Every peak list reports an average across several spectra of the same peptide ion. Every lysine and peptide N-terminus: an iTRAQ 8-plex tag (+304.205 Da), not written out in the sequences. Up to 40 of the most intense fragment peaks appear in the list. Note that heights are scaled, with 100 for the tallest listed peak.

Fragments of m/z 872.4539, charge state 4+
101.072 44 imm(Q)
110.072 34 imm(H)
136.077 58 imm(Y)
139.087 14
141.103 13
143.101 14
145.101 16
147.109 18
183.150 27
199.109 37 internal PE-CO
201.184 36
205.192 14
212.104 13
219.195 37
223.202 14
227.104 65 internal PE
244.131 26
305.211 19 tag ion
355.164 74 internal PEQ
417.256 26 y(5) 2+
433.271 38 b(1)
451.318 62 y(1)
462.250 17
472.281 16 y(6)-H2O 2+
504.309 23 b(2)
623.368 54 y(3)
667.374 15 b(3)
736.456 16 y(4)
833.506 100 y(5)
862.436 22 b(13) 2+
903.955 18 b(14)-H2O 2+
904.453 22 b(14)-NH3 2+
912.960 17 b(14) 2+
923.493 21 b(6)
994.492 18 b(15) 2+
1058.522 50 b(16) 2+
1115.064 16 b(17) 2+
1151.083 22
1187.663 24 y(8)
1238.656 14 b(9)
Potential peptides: {"QAYGQALAMYHGQTYQIAPEQPLGDK": 0.99}
Modifications: only the fixed ones
Molecular formula: C142[13C]14H240N40[15N]2O46S
Share of listed intensity explained: 76%
Protein match: Intermembrane phospholipid transport system binding protein MlaC (mlaC, P0ADV7)
Protein's organism: Escherichia coli
Stretches of unproven order: G4-A6, L7-M9, Y10-Q13, P19-Q21, G24-D25

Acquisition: Sample species: Escherichia coli. Fragmentation used: HCD.